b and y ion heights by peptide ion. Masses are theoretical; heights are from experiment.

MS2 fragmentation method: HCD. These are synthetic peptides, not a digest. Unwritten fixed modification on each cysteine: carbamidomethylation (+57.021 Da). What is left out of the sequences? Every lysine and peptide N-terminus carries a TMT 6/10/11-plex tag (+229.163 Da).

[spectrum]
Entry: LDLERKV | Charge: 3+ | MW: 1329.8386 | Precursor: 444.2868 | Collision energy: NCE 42
118.0863 ... 3% = y1
316.2263 ... 12% = y3^2
343.2543 ... 20% = b1
380.7476 ... 2% = y4^2
428.7581 ... 5% = b5^2
437.2896 ... 36% = y5^2
458.2812 ... 100% = b2
475.3441 ... 25% = y2
494.8031 ... 6% = y6^2
571.3653 ... 15% = b3
700.4079 ... 9% = b4
856.5090 ... 3% = b5

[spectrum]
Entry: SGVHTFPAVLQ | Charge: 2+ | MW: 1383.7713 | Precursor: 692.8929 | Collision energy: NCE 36
147.0764 ... 36% = y1
260.1605 ... 25% = y2
356.2030 ... 63% = b5^2
374.2237 ... 4% = b2
429.7372 ... 65% = b6^2
456.7505 ... 6% = y8^2
473.2921 ... 25% = b3
478.2636 ... 36% = b7^2
513.7822 ... 100% = b8^2
527.3188 ... 14% = y5
563.3163 ... 22% = b9^2
610.3510 ... 30% = b4
619.8584 ... 3% = b10^2
674.3872 ... 2% = y6
711.3987 ... 38% = b5
858.4671 ... 40% = b6
955.5199 ... 1% = b7
1026.5570 ... 11% = b8
1125.6254 ... 6% = b9

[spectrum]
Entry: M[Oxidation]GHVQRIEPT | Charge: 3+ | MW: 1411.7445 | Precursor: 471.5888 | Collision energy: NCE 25
217.1183 ... 63% = y2
286.1466 ... 32% = b3^2
335.6808 ... 13% = b4^2
421.7402 ... 8% = y7^2
477.7607 ... 5% = b6^2
534.3027 ... 5% = b7^2
571.2860 ... 16% = b3
598.8240 ... 100% = b8^2
615.3461 ... 3% = y5
743.4046 ... 24% = y6
842.4730 ... 13% = y7

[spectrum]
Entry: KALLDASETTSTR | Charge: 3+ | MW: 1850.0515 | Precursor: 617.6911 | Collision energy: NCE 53
175.1190 ... 85% = y1
276.1666 ... 15% = y2
294.2177 ... 70% = b1^2
329.7362 ... 61% = b2^2
363.1987 ... 14% = y3
386.2783 ... 41% = b3^2
442.8203 ... 14% = b4^2
464.2463 ... 9% = y4
500.3338 ... 100% = b5^2
535.8524 ... 11% = b6^2
565.2940 ... 12% = y5
579.3683 ... 5% = b7^2
587.4281 ... 21% = b1
643.8896 ... 1% = b8^2
658.4652 ... 6% = b2
694.3366 ... 2% = y6
771.5493 ... 5% = b3
781.3687 ... 3% = y7
852.4058 ... 10% = y8
967.4327 ... 2% = y9
999.6603 ... 6% = b5

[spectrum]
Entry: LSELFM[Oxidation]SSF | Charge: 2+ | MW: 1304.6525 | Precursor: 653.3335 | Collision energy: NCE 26
166.0863 ... 13% = y1
253.1183 ... 16% = y2
340.1503 ... 9% = y3
343.2543 ... 4% = b1
487.1857 ... 5% = y4
559.3289 ... 8% = b3
672.4130 ... 50% = b4
819.4814 ... 100% = b5
966.5168 ... 43% = b6
1053.5488 ... 19% = b7

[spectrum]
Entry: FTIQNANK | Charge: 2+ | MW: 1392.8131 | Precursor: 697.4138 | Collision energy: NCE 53
376.2757 ... 21% = y1
377.2386 ... 100% = b1
478.2863 ... 73% = b2
490.3187 ... 8% = y2
561.3558 ... 6% = y3
591.3704 ... 17% = b3
719.4290 ... 6% = b4
833.4719 ... 7% = b5

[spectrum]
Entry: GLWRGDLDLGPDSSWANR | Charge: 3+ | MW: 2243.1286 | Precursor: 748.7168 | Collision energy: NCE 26
457.7559 ... 40% = b6^2
571.8114 ... 100% = b8^2
720.3423 ... 40% = y6
762.9041 ... 60% = b12^2